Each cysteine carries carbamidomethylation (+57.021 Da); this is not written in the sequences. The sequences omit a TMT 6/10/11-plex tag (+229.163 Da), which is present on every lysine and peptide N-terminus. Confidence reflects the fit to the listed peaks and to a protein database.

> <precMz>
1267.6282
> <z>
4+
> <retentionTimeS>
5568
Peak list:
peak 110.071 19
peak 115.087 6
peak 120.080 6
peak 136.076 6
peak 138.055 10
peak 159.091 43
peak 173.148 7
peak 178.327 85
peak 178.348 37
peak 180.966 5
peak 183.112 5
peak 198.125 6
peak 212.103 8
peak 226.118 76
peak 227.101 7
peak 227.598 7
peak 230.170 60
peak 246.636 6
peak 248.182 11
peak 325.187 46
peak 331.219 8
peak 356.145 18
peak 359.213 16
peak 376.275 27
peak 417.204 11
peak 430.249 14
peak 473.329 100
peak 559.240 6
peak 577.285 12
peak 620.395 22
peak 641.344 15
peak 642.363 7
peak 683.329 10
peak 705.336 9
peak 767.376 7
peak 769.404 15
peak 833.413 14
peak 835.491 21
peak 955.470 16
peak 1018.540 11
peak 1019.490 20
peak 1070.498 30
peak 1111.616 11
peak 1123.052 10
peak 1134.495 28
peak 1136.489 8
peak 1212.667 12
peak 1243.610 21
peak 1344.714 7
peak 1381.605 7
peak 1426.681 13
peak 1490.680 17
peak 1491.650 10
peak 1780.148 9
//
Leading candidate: EAM(ox)QQADDWLGVPQVITPEEIIHPDVDEHSVMTYLSQFPK
Confidence: 0.90
Modified residues: oxidation on M3
Chemical formula: C221[13C]8H350N52[15N]2O71S2
Calculated mass: 5066.5087 Da
Error: -4.9 ppm
Matched intensity: 58%
Bond coverage: 12 of 39
Protein match: Filamin-B (FLNB, O75369)
Protein positions: 200-239
Species: Homo sapiens
Observed mass: 5066.484 Da
Residues whose order the peaks leave open: A6-D8, W9-G11, V12-M32, T33-L35, S36-Q37
Fragment matches: 376.28 y1; 473.33 y2; 620.40 y3; 835.49 y5; 1212.67 y8; 359.21 b1; 430.25 b2; 577.29 b3; 705.34 b4; 833.41 b5; 1134.50 b8; 1490.68 b11; 641.34 b4-CH4SO; 769.40 b5-CH4SO; 955.47 b7-CH4SO; 1070.50 b8-CH4SO; 1426.68 b11-CH4SO; 331.22 a1; 325.19 VPQ internal; 356.15 PEE internal; 110.07 Imm-H; 120.08 Imm-F; 136.08 Imm-Y; 159.09 Imm-W; 230.17 whole tag

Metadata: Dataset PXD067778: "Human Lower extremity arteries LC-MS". The sample under study is from Homo sapiens. The sample: material: lower extremity artery. For digestion, trypsin was used. How were the spectra acquired? On TripleTOF 5600, using HCD.